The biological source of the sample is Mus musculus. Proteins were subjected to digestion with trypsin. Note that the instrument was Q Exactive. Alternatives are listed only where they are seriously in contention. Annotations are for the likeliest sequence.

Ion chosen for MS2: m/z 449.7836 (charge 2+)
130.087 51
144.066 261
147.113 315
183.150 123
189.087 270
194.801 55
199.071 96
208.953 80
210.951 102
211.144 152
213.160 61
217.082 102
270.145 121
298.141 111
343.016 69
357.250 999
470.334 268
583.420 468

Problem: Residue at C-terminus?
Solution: Residue: lysine (K).

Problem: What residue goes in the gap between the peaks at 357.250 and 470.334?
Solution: Gap: 113.084 | Match: leucine or isoleucine (L/I) | Residue mass: 113.084

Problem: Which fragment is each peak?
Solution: 147.113 y1; 357.250 y3; 470.334 y4; 583.420 y5; 217.082 b2; 130.087 y1-NH3; 199.071 b2-H2O; 298.141 b3-H2O; 189.087 a2; 183.150 internal-LP-CO; 211.144 internal-LP; 213.160 internal-VI

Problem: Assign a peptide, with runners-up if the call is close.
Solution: DTVILPIK
Reliability: 99%

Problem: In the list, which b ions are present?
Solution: b2.

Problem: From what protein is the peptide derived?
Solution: Outer mitochondrial transmembrane helix translocase (Atad1, Q9D5T0), residues 105 to 112.

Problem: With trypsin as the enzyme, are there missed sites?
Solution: The peptide contains none.

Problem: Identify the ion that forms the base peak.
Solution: It is y3 at m/z 357.250: the last 3 residues (PIK), charge 1+.